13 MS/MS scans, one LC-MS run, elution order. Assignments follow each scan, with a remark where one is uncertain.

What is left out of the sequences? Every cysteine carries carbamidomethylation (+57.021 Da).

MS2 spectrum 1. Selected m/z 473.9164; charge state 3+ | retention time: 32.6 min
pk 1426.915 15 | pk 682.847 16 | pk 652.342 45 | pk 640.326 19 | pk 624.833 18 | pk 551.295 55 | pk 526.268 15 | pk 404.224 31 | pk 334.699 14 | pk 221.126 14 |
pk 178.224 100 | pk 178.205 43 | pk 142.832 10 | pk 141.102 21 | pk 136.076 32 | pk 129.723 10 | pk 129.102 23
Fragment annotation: [(551.295, "y4"), (652.342, "y5"), (404.224, "y3"), (526.268, "b4")]
Suggested sequence: K[+114.0429]PGEK[+114.0429]TFTQR
Assignment confidence: 30%

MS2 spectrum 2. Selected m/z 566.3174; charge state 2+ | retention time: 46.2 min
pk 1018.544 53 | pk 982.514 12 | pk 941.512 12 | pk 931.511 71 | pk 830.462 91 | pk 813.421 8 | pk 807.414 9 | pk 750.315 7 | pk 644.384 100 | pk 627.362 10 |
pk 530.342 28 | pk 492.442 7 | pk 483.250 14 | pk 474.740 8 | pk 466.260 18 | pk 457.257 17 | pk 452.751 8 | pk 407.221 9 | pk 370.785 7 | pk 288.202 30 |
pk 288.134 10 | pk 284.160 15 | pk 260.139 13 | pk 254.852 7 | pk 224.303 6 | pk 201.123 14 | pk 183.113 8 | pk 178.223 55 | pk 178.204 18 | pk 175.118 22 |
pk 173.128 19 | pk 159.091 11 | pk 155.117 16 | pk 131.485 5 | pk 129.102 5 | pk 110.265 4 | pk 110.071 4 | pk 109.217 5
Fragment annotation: [(644.384, "y4"), (830.462, "y5"), (931.511, "y6"), (1018.544, "y7"), (288.202, "y2"), (530.342, "y3"), (175.118, "y1"), (173.128, "a2"), (466.260, "y6²⁺"), (457.257, "y6-H2O²⁺"), (284.160, "b3-H2O"), (201.123, "b2"), (260.139, "internal TW-CO"), (159.091, "imm. W"), (627.362, "y4-NH3"), (288.134, "internal TW"), (407.221, "y5-NH3²⁺"), (183.113, "b2-H2O")]
Suggested sequence: LSTWNK[+114.0429]LR
Assignment confidence: 99%

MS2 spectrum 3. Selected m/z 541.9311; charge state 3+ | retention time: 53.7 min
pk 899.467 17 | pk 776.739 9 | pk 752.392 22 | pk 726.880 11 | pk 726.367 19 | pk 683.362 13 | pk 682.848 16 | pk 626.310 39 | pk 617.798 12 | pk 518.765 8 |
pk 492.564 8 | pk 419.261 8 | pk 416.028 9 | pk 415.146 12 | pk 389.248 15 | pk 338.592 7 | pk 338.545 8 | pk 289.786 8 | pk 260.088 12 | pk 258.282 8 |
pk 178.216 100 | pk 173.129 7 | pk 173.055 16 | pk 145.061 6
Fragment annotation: [(626.310, "y9²⁺"), (752.392, "y5"), (726.367, "y11²⁺"), (899.467, "y6"), (682.848, "y10²⁺"), (173.055, "b2"), (389.248, "y2"), (617.798, "y9-NH3²⁺"), (260.088, "b3"), (518.765, "y7²⁺"), (145.061, "a2")]
Suggested sequence: N[+0.9840]GSLTNHFSFEK[+114.0429]K
Assignment confidence: 90%

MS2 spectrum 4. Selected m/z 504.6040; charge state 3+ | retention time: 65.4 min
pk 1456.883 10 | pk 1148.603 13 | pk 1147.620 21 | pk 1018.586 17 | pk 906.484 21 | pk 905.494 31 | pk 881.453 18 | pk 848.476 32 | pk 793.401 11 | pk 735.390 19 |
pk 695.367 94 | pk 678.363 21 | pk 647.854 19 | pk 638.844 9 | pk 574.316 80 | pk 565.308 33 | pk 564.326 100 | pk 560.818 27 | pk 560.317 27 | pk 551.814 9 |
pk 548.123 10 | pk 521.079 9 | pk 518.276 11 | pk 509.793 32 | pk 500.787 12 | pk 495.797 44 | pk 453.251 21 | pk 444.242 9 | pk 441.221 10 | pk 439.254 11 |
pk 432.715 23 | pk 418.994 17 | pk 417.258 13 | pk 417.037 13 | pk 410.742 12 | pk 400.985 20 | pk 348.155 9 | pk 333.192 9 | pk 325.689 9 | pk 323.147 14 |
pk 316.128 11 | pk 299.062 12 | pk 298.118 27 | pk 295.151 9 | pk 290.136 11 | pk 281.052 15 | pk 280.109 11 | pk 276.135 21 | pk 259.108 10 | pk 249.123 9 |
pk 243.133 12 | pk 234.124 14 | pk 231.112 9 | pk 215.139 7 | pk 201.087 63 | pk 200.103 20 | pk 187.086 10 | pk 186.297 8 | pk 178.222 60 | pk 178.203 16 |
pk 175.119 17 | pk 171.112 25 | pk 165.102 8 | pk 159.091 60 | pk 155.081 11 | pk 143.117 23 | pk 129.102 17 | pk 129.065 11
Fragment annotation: [(574.316, "b11²⁺"), (201.087, "y2-NH3"), (565.308, "b11-H2O²⁺"), (848.476, "b8"), (509.793, "b10²⁺"), (905.494, "b9"), (1147.620, "b11"), (678.363, "b6"), (453.251, "b9²⁺"), (200.103, "y2-H2O"), (735.390, "b7"), (647.854, "b12²⁺"), (1018.586, "b10"), (323.147, "b4"), (500.787, "b10-H2O²⁺"), (129.065, "b2"), (295.151, "a4"), (638.844, "b12-H2O²⁺"), (348.155, "y3-NH3"), (444.242, "b9-H2O²⁺")]
Suggested sequence: AGGHK[+114.0429]LGLGLEFQA
Assignment confidence: 99%

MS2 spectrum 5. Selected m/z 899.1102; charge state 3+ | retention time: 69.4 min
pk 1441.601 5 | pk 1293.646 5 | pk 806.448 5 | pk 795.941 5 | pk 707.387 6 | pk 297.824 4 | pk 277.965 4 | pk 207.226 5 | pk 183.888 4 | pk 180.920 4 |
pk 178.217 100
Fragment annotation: [(707.387, "y6"), (806.448, "y7"), (1293.646, "y11")]
Suggested sequence: NAK[+114.0429]EAGGNYTPALTEQEVYAQVAR as its M+1 isotope
Assignment confidence: 60%

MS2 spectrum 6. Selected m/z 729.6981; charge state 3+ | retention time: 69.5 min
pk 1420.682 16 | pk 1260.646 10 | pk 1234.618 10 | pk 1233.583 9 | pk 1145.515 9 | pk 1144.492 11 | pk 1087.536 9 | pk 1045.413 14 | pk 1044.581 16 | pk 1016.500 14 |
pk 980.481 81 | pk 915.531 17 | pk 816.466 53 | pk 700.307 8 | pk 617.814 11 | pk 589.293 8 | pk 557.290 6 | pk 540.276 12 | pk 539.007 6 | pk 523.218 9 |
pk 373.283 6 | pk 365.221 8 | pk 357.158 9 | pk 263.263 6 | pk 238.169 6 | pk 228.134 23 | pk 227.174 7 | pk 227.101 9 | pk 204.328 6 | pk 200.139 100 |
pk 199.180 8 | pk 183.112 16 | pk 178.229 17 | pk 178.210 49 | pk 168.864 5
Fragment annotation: [(200.139, "a2"), (980.481, "y16²⁺"), (816.466, "y7"), (228.134, "b2"), (915.531, "y8"), (1044.581, "y9"), (1420.682, "y12"), (540.276, "internal PEAK[+114.0429]"), (1260.646, "y11"), (357.158, "internal PMQ"), (199.180, "internal LI-CO"), (700.307, "internal PEAK[+114.0429]C"), (365.221, "y6²⁺"), (227.174, "internal LI"), (373.283, "y3")]
Suggested sequence: NLPEAK[+114.0429]CSEEVSPMQLIK
Assignment confidence: 90%

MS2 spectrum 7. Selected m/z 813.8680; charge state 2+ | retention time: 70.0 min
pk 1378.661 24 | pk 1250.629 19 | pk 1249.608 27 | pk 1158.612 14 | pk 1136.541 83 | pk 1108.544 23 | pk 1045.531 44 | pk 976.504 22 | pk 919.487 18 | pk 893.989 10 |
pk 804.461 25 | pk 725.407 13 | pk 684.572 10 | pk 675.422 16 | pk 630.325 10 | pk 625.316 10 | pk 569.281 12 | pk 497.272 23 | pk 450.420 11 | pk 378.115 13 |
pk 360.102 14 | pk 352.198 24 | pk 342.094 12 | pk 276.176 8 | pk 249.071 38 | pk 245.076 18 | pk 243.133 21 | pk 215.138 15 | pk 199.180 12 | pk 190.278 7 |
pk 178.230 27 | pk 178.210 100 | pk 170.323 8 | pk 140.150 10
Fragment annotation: [(1136.541, "b10"), (249.071, "y2"), (804.461, "b7"), (1378.661, "b12"), (352.198, "b3"), (1108.544, "a10"), (976.504, "b9"), (243.133, "internal LE"), (919.487, "b8"), (245.076, "internal ED"), (675.422, "b6"), (215.138, "b2"), (360.102, "y3-H2O"), (378.115, "y3"), (625.316, "b11²⁺")]
Suggested sequence: TLHPLLEDGCIEDD
Assignment confidence: 99%

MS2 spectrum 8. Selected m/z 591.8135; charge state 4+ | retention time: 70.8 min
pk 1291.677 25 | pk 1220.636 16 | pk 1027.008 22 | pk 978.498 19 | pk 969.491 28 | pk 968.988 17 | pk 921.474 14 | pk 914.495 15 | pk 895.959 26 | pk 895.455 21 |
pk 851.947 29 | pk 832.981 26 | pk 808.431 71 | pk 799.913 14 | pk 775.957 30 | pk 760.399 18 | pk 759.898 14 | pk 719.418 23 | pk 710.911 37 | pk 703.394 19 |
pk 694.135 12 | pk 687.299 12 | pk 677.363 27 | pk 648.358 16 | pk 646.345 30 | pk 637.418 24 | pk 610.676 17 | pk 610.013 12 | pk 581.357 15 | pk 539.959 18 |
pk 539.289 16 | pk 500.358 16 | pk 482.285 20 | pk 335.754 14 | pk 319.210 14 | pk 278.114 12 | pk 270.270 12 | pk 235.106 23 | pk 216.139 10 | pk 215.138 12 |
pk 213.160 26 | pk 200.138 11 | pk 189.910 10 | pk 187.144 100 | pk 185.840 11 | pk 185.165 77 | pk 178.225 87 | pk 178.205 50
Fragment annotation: [(185.165, "a2"), (808.431, "y13²⁺"), (646.345, "y10²⁺"), (851.947, "y14²⁺"), (969.491, "y16²⁺+i"), (213.160, "b2"), (895.959, "y15²⁺+i"), (1291.677, "y10"), (895.455, "y15²⁺"), (482.285, "y4"), (978.498, "y8"), (760.399, "y12²⁺+i"), (968.988, "y16²⁺"), (1220.636, "y9"), (539.289, "y13³⁺"), (581.357, "y5"), (759.898, "y12²⁺"), (799.913, "y13-NH3²⁺")]
Suggested sequence: VIVDFSSPNIAK[+114.0429]EMHVGHLR as its M+1 isotope
Assignment confidence: 99%

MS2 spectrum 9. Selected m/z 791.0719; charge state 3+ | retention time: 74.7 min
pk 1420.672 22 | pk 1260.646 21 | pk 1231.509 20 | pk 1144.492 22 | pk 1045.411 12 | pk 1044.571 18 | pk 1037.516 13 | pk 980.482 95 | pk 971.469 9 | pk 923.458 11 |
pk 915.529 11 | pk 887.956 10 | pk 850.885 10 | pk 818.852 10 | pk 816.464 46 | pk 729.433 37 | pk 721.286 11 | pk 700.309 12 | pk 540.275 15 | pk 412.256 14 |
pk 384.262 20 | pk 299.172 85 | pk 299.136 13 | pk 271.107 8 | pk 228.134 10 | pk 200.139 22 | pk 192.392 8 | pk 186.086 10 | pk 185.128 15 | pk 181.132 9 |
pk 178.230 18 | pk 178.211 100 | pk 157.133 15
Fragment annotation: [(980.482, "y16²⁺"), (299.172, "b3"), (816.464, "y7"), (729.433, "y6"), (200.139, "internal NL-CO"), (1420.672, "y12"), (1260.646, "y11"), (384.262, "a4"), (1044.571, "y9"), (157.133, "a2"), (540.275, "internal PEAK[+114.0429]"), (185.128, "b2"), (412.256, "b4"), (700.309, "internal PEAK[+114.0429]C"), (915.529, "y8"), (186.086, "internal AN"), (228.134, "internal NL"), (971.469, "y16-H2O²⁺")]
Suggested sequence: LANLPEAK[+114.0429]CSEEVSPMQLIK
Assignment confidence: 90%

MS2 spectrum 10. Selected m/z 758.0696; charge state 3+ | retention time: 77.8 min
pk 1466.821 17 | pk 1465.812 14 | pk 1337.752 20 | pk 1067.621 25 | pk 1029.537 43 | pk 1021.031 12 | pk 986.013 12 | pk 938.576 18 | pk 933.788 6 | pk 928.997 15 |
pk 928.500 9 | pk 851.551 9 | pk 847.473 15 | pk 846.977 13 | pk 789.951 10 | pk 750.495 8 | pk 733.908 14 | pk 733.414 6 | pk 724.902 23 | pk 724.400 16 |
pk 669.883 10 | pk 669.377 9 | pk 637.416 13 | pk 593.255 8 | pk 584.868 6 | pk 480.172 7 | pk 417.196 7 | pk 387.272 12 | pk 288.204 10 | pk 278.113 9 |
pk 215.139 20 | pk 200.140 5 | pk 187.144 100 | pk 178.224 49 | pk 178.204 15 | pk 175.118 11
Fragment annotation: [(724.902, "b12-H2O²⁺"), (1337.752, "b11"), (938.576, "b7"), (1466.821, "b12"), (733.908, "b12²⁺"), (175.118, "y1"), (669.883, "b11²⁺+i"), (669.377, "b11²⁺")]
Suggested sequence: K[+114.0429]ELAIRLQEAAEAM[+15.9949]GVANAR as its M+1 isotope
Assignment confidence: 30%

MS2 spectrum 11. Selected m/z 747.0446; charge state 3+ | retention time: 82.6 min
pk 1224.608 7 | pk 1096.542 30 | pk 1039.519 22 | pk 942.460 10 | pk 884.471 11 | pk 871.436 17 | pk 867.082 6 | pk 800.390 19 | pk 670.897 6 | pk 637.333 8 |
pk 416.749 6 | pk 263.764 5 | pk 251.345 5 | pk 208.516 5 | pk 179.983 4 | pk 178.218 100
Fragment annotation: [(1096.542, "y10"), (1039.519, "y9"), (800.390, "y6"), (871.436, "y7"), (884.471, "b8"), (942.460, "y8"), (637.333, "y5"), (1224.608, "y11")]
Suggested sequence: AK[+114.0429]TIVADAMQGPAAYSDLFR
Assignment confidence: 90%

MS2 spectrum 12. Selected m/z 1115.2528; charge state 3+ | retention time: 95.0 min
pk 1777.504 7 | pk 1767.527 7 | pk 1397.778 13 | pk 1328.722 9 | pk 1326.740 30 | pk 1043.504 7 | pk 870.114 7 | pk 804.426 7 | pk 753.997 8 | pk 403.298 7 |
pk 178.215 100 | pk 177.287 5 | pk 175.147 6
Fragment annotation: [(1326.740, "y11"), (1397.778, "y12"), (1043.504, "b10"), (804.426, "y6")]
Suggested sequence: AVELSEEADVLSVSQFQLAPAILQGQTK[+114.0429]EK as its M+1 isotope
Assignment confidence: 55%

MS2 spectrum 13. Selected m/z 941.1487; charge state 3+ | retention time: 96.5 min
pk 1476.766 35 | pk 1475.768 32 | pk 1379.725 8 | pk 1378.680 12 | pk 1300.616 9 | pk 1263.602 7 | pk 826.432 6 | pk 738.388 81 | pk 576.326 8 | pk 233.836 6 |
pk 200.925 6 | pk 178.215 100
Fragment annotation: nothing assigned
Suggested sequence: no peptide assigned

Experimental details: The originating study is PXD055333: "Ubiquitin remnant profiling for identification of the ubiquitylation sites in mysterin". The sample comes from Homo sapiens. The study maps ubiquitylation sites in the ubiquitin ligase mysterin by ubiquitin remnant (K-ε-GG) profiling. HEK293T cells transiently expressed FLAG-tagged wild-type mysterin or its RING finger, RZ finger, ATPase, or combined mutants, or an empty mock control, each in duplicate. Conditions of this sample: strain: HEK293T; material: cells; genotype: mysterin ATPase mutant (K2426A/K2775A) overexpression; extract: K-ε-GG ubiquitin remnant peptide enrichment. The protease here was trypsin. Measured on Orbitrap Fusion Lumos (HCD).